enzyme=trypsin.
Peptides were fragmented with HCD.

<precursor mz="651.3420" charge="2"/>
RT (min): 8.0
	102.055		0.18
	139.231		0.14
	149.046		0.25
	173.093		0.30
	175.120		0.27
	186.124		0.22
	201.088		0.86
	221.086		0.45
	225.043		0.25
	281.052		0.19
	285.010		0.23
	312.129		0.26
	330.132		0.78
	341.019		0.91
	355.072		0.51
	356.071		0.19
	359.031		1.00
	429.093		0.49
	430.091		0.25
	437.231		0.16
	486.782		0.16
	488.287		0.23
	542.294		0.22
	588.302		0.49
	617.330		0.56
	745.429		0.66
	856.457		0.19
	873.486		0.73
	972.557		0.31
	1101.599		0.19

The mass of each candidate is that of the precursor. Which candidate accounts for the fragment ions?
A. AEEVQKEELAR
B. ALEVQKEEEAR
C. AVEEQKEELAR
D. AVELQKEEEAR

AEEVQKEELAR, option A. Count of matched b and y ions: 10 for A, 1 for B, 5 for C and 1 for D.

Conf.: high, 99%
What each peak is: 102.055 immonium E; 173.093 a2+; 175.120 y1+; 201.088 b2+; 330.132 b3+; 486.782 y8++; 488.287 y4+; 542.294 y9-H2O++; 617.330 y5+; 745.429 y6+; 856.457 y7-NH3+; 873.486 y7+; 972.557 y8+; 1101.599 y9+